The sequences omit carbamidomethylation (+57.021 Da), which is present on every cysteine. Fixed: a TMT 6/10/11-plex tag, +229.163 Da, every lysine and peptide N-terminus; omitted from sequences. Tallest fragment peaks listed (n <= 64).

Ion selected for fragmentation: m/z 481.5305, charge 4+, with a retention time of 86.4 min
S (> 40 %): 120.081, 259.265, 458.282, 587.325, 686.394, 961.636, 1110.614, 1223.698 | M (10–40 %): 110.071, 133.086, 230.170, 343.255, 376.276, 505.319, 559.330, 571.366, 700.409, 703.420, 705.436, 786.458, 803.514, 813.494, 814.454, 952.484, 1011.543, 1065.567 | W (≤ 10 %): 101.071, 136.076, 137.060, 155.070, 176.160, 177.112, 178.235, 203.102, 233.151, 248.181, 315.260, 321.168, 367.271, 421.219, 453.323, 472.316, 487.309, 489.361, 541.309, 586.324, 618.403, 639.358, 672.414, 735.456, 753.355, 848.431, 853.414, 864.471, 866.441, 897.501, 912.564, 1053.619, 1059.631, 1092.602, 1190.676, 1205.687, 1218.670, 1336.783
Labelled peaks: no assignments
Leading candidate: unassigned

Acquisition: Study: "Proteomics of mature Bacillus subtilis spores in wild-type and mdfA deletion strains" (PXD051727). organism=Bacillus subtilis PY79. The sample: strain: PY79; material: mature spores; extract: high pH reversed-phase peptide fraction; fraction: 5. The protease used was trypsin. Instrument | Orbitrap Fusion.